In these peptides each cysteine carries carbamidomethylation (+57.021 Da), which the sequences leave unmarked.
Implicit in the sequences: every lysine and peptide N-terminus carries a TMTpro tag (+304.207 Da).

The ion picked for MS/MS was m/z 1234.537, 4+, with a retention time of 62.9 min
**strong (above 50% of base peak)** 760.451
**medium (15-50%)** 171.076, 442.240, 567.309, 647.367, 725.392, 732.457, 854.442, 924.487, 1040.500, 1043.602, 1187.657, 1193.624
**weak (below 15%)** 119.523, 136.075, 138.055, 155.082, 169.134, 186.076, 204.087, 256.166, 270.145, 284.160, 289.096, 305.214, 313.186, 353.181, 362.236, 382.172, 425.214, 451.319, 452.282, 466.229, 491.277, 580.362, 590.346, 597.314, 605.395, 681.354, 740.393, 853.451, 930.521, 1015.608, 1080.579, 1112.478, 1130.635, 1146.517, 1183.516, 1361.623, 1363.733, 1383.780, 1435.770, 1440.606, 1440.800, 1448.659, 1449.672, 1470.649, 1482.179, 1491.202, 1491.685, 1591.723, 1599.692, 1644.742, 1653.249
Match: FDPCQCAPCPNN(deam)GRPTLSGTECLCVCQSGTYGENCEK isolated at M+2 70%; else FDPCQCAPCPN(deam)NGRPTLSGTECLCVCQSGTYGENCEK isolated at M+2 10%; else FDPCQCAPCPNNGRPTLSGTECLCVCQSGTYGENCEK isolated at M+3 5%
A deamidated peptide is hard to tell from a heavier isotope of the unmodified one.
Protein match: Complement component C6 (C6, P13671)
Position in protein: 518-554
Observed mass: 4934.119 Da (M+2 peak)
Ions assigned (top candidate):
567.309 → b2
1040.500 → y6
854.442 → y4
1183.516 → b7
451.319 → y1
1361.623 → y9
740.393 → y3
1449.672 → y10 13C
580.362 → y2
305.214 → whole tag
1440.606 → b9
136.075 → Imm-Y
452.282 → b1
1448.659 → y10
1112.478 → b6

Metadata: The sample analysed here came from Homo sapiens. The sample: material: aortic valve leaflet; extract: guanidine HCl extract, glycopeptide enriched (HILIC-Z); multiplexed groups: control valve, noncalcified and calcified regions of diseased valve, pooled reference. Proteolytic enzyme: trypsin. Instrument: Orbitrap Ascend (fragmentation by HCD).